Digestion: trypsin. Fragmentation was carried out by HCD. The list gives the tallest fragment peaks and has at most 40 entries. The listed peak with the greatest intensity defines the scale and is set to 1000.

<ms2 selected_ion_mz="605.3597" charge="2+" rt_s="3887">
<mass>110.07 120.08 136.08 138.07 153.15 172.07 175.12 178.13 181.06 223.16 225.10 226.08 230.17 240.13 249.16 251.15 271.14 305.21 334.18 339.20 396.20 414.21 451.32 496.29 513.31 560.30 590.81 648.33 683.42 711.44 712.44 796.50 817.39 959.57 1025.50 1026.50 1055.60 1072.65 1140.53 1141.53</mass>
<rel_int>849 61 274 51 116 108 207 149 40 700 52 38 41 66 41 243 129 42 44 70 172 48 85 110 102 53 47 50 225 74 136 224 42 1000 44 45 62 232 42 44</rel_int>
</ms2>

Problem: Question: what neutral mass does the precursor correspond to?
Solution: 1208.705 Da, i.e. (m/z − 1.00728) × 2.

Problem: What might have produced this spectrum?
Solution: HIYLGLPAAVR 99%

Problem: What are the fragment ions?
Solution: 175.12 = y1 | 513.31 = y5 | 683.42 = y7 | 796.50 = y8 | 959.57 = y9 | 1072.65 = y10 | 251.15 = b2 | 414.21 = b3 | 496.29 = y5-NH3 | 396.20 = b3-H2O | 223.16 = a2 | 240.13 = int PAA | 334.18 = int YLG | 339.20 = int GLPA | 110.07 = imm(H) | 136.08 = imm(Y)